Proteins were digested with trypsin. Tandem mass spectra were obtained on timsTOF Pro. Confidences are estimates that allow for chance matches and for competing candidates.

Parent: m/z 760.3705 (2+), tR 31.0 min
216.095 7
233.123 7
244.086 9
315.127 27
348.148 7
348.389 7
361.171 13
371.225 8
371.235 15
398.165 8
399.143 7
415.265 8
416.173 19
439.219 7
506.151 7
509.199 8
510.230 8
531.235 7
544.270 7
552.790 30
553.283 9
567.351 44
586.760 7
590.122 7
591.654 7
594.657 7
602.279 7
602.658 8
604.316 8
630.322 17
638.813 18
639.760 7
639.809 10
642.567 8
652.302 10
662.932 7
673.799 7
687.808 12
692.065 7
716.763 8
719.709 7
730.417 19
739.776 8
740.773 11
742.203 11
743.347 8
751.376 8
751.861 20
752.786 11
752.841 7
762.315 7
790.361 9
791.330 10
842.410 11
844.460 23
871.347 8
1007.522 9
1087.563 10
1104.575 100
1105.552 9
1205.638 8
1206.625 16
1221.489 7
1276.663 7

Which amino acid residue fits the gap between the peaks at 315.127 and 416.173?
The spacing of 101.046 matches threonine (T), whose residue mass is 101.048.

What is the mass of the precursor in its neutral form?
1518.726 Da = 2 × (m/z − 1.00728).

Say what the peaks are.
y3 = 371.24, y5 = 567.35, y6 = 730.42, y7 = 844.46, y8 = 1007.52, y9 = 1104.58, y9^2+ = 552.79, y11 = 1276.66, b3 = 315.13, b4 = 416.17, y9-17^2+ = 544.27, y11-17^2+ = 630.32, b4-18 = 398.17, b4-17 = 399.14, a2 = 216.10, precursor-18^2+ = 751.38, precursor-17^2+ = 751.86

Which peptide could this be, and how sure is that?
#1 NEATPYNYPVPVR (very high)

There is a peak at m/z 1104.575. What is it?
The peak at m/z 1104.575 belongs to y9, i.e. the last 9 residues (PYNYPVPVR), charge 1+.

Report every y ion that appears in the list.
y3, y5, y6, y7, y8, y9 and y11.

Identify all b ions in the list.
b3 and b4.